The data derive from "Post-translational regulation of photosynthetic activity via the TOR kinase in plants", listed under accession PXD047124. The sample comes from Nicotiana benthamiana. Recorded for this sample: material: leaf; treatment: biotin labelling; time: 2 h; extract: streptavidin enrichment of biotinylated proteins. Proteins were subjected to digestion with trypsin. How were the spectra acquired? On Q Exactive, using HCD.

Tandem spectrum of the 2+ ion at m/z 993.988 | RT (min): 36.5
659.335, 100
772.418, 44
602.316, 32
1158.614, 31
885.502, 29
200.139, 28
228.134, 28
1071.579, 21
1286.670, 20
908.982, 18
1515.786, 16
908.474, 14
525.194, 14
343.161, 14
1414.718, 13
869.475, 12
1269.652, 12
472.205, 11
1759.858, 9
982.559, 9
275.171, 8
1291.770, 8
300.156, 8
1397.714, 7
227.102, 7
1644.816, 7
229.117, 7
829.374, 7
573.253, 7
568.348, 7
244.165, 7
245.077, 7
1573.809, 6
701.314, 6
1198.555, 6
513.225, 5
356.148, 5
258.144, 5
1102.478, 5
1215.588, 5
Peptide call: NLDETQQSWLLGPTEQK
Estimated confidence: 0.99
Runners-up: none
Mods: none; Formula: C86H135N23O31; Theoretical neutral mass: 1985.9694 Da; Explained intensity: 79%; Backbone bonds with an ion: 12 of 16; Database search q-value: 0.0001; Observed mass: 1985.961 Da
Peak assignments: 275.171 is y2, 602.316 is y5, 659.335 is y6, 772.418 is y7, 885.502 is y8, 1071.579 is y9, 1158.614 is y10, 1286.670 is y11, 1414.718 is y12, 1515.786 is y13, 1644.816 is y14, 1759.858 is y15, 228.134 is b2, 343.161 is b3, 472.205 is b4, 573.253 is b5, 701.314 is b6, 829.374 is b7, 1102.478 is b9, 258.144 is y2-NH3, 1269.652 is y11-NH3, 1397.714 is y12-NH3, 1198.555 is b10-NH3, 200.139 is a2, 229.117 is int LD, 245.077 is int DE